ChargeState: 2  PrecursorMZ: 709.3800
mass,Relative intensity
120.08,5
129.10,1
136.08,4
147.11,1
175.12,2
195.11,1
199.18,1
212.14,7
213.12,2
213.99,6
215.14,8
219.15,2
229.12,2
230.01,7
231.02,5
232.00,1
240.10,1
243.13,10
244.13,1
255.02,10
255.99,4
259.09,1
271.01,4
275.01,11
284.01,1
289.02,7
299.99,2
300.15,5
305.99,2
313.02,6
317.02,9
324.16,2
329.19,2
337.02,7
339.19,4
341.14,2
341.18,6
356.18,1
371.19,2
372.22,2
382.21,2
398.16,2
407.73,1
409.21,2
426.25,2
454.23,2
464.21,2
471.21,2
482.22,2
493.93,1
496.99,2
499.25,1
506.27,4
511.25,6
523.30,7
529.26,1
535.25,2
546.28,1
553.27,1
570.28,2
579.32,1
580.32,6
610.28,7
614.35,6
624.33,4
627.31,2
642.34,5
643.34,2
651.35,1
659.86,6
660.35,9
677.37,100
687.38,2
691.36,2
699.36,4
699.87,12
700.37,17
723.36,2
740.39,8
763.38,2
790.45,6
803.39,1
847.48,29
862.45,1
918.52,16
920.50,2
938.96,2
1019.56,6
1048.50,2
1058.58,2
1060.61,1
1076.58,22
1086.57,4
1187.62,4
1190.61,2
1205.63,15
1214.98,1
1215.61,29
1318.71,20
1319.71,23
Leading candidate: [Acetyl]-GLEGTAGLPGPPGPR 90%
Mods: acetylation on the N-terminus
Molecular formula: C62H100N18O20
Backbone bonds with an ion: 13 of 14
Source protein: Collagen alpha-1(XX) chain (COL20A1, Q9P218)
Residues: 1138-1152
Organism: Homo sapiens
Measured neutral mass: 1416.745 Da
Order not shown by the fragments: G13-P14
Peaks accounted for: 677.37 [y7], 847.48 [y9], 1319.71 [y14 13C], 1076.58 [y12], 1318.71 [y14], 700.37 [precursor-H2O++], 918.52 [y10], 1205.63 [y13], 243.13 [internal LE], 660.35 [y14++ 13C], 215.14 [internal LE-CO], 610.28 [b7-H2O], 523.30 [y5], 659.86 [y14++], 580.32 [y6], 790.45 [y8], 1019.56 [y11], 300.15 [internal LEG], 506.27 [y5-NH3], 1187.62 [y13-H2O], 339.19 [y7++], 482.22 [b5-H2O], 723.36 [b8-H2O], 1058.58 [y12-H2O], 329.19 [y3], 324.16 [b3-H2O], 175.12 [y1], 409.21 [y4-NH3], 426.25 [y4], 213.12 [b2], 553.27 [b6-H2O], 651.35 [y14-NH3++], 195.11 [b2-H2O]

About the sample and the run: Sample species: Homo sapiens. The proteins underwent trypsin digestion. Fragmented by HCD.